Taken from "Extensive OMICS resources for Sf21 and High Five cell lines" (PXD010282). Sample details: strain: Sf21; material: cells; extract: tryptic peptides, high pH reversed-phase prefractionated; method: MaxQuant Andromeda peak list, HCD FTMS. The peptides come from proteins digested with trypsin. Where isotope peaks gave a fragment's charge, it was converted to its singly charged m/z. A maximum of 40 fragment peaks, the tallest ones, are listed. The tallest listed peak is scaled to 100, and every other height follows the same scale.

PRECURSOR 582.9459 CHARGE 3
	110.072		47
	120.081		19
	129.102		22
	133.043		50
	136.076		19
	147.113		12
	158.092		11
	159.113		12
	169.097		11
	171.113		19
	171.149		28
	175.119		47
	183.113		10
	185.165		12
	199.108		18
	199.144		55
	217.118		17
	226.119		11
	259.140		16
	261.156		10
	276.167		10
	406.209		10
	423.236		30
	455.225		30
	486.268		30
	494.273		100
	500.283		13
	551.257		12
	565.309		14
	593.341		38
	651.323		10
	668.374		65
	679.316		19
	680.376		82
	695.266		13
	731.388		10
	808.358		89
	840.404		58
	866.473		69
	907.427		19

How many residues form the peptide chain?
16 amino acid residues.

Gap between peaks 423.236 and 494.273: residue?
gap=71.037; residue=alanine (A); residue mass=71.037

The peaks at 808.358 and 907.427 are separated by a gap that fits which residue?
The two peaks differ by 99.069; this matches valine (V), residue mass 99.068.

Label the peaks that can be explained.
175.119 -> y(1)+, 276.167 -> y(2)+, 423.236 -> y(3)+, 494.273 -> y(4)+, 593.341 -> y(5)+, 680.376 -> y(6)+, 840.404 -> y(7)+, 551.257 -> b(5)+, 679.316 -> b(7)+, 808.358 -> b(8)+, 907.427 -> b(9)+, 158.092 -> y(1)-NH3+, 259.140 -> y(2)-NH3+, 406.209 -> y(3)-NH3+, 651.323 -> a(7)+, 171.113 -> internal VA, 110.072 -> immonium H, 120.081 -> immonium F, 133.043 -> immonium C(cam)

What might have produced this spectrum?
* INAHDGAEVC[Carbamidomethyl]SVAFTR, very strong